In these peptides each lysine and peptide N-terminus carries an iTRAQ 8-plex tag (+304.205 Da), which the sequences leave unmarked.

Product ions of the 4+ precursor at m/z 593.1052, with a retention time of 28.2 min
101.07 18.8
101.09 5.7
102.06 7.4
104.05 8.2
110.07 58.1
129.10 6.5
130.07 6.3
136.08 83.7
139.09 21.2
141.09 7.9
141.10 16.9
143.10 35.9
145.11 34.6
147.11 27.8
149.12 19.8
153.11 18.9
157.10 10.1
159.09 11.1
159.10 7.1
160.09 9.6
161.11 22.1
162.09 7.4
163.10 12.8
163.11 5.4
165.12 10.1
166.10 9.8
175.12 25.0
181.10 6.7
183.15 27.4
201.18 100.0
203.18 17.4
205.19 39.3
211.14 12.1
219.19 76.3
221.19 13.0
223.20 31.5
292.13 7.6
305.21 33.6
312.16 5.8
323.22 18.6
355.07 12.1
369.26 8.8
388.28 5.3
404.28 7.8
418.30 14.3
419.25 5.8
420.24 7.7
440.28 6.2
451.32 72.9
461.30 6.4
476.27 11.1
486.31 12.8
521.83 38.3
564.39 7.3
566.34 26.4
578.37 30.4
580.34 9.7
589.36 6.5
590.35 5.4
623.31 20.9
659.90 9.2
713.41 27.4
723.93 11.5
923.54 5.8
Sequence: KYAALYQPLFDK (confidence 99%)
Calculated monoisotopic mass: 2368.3923 Da | Error: -0.2 ppm | Share of listed intensity explained: 30% | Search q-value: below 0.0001 | Neutral mass: 2368.392 Da | Order not shown by the fragments: Y2-A3, P8-L9
Fragment ions: y1 451.32; y2 566.34; y3 713.41; y5 923.54; b1(2+) 369.26; b3(2+) 486.31; b4(2+) 521.83; b5(2+) 578.37; b6(2+) 659.90; b7(2+) 723.93; imm(Q) 101.07; imm(Y) 136.08; intact tag 305.21

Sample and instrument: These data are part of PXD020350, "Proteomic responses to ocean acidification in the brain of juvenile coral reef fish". The sample under study is from Acanthochromis polyacanthus. Conditions of this sample: material: whole brain; time: juvenile, 5 weeks old; extract: protein, tryptic peptides, SCX fractionated; mixed channels: control and elevated CO2 (short-term, long-term, inter-generational) for sensitive and tolerant parental phenotypes. For digestion, trypsin was used. Acquisition was done on Q Exactive HF.